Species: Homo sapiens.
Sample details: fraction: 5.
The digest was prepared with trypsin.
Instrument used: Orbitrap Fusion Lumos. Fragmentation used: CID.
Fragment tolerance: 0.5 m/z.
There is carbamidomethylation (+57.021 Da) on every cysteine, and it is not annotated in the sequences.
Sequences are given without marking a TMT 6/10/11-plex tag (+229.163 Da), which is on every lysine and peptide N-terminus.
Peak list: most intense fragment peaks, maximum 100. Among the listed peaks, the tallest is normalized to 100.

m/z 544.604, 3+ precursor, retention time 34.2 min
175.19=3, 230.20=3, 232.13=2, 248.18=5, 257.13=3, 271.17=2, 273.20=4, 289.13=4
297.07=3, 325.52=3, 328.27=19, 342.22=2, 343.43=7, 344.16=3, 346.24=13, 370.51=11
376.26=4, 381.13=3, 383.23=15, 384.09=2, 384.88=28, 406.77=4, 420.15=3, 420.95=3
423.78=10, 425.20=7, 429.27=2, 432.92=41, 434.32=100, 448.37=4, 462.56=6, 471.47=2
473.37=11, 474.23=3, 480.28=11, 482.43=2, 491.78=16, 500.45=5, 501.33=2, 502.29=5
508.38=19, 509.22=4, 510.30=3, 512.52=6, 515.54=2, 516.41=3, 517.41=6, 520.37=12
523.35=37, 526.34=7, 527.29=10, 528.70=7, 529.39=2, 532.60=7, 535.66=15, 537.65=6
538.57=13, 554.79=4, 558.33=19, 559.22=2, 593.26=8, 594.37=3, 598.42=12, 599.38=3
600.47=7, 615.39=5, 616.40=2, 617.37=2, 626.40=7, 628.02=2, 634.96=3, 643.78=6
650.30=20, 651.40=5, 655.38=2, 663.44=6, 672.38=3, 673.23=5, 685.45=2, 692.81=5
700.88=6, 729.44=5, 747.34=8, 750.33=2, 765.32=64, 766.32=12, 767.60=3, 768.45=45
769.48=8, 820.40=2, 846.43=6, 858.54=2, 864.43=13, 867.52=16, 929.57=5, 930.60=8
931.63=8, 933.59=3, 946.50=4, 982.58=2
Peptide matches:
* AQEPLVDGCSGGGR (0.99)
Elemental formula: C63[13C]4H111N20[15N]O24S
Calculated mass: 1630.7936 Da
Bonds covered: 11 of 13
Order taken from the database: A1-Q2, C9-S10
Explained peaks:
175.19,y1+
232.13,y2+
271.17,y3-H2O+
273.20,a1+
289.13,y3+
328.27,y4-H2O+ or b4++
346.24,y4+
383.23,y8++
384.88,b5++
423.78,y9-H2O++
429.27,b2+
432.92,y9++
434.32,b6++
480.28,y10-H2O++
491.78,b7++
520.37,b8++
558.33,b3+
559.22,b3+ 13C
593.26,y6+
594.37,y6+ 13C
650.30,y7+
651.40,y7+ 13C
655.38,b4+
765.32,y8+
766.32,y8+ 13C
768.45,b5+
769.48,b5+ 13C
864.43,y9+
867.52,b6+
982.58,b7+